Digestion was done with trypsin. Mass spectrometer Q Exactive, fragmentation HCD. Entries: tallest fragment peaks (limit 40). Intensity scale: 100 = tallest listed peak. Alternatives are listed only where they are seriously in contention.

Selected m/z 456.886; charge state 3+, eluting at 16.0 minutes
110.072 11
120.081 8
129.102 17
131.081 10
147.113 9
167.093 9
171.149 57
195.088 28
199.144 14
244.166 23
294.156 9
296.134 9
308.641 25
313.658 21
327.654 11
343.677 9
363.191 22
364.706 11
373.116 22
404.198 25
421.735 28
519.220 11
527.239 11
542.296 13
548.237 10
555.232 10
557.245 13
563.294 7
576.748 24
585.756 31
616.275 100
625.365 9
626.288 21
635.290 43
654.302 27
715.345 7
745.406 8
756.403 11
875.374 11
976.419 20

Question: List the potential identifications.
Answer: VVGHTC[Carbamidomethyl]VPDC[Carbamidomethyl]PK (99%)

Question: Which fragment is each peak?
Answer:
* 616.275 = y5
* 171.149 = a2
* 635.290 = y11²⁺
* 585.756 = y10²⁺
* 195.088 = int GH
* 654.302 = b6
* 308.641 = y5²⁺
* 404.198 = y3
* 576.748 = y10-H2O²⁺
* 244.166 = y2
* 373.116 = int PDC[Carbamidomethyl]
* 626.288 = y11-H2O²⁺
* 976.419 = y8
* 129.102 = y1-H2O
* 199.144 = b2
* 557.245 = y9²⁺
* 110.072 = Imm-H
* 875.374 = y7
* 519.220 = y4
* 327.654 = b6²⁺
* 548.237 = y9-H2O²⁺
* 294.156 = int VGH
* 167.093 = int GH-CO
* 147.113 = y1
* 296.134 = int GHT
* 715.345 = y6